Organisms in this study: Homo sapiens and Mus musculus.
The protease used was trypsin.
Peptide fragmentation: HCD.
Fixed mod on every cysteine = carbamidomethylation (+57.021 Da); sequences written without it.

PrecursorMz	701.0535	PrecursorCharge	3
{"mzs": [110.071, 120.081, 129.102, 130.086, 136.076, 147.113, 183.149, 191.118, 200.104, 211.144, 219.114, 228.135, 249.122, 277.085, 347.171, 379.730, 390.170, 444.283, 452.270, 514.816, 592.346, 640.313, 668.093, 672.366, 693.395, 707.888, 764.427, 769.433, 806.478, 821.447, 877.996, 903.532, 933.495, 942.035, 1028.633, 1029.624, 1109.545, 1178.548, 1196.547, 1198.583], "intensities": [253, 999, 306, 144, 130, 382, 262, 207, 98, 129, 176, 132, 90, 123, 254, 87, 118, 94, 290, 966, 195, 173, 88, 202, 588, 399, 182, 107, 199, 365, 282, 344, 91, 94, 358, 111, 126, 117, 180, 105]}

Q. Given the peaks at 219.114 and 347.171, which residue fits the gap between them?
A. The interval measures 128.057 and matches glutamine (Q), residue mass 128.059.

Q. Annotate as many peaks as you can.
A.
  147.113 y1 +K
  444.283 y4 +PSI
  1028.633 y9
  514.816 y9^2+
  672.366 y12^2+ +AED
  707.888 y13^2+ +A
  764.427 y14^2+ +L
  821.447 y15^2+ +N
  877.996 y16^2+ +L
  942.035 y17^2+ +Q
  219.114 b2 +FA
  347.171 b3 +Q
  129.102 y1-H2O
  130.086 y1-NH3
  379.730 y7-NH3^2+
  933.495 y17-NH3^2+
  191.118 a2
  200.104 AQ internal
  228.135 LN internal
  120.081 Imm-F

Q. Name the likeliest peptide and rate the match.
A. FAQLNLAAEDPRLFAPSIK
Confidence in the match: 99%
Probable second peptide in the scan: M(+15.99)ELLHPLGSDSPITGFLQK, 3+, precursor 700.37. Ions: b2 277.085, b3 390.170, y5 592.346, b5 640.313, y6 693.395, y7 806.478, y8 903.532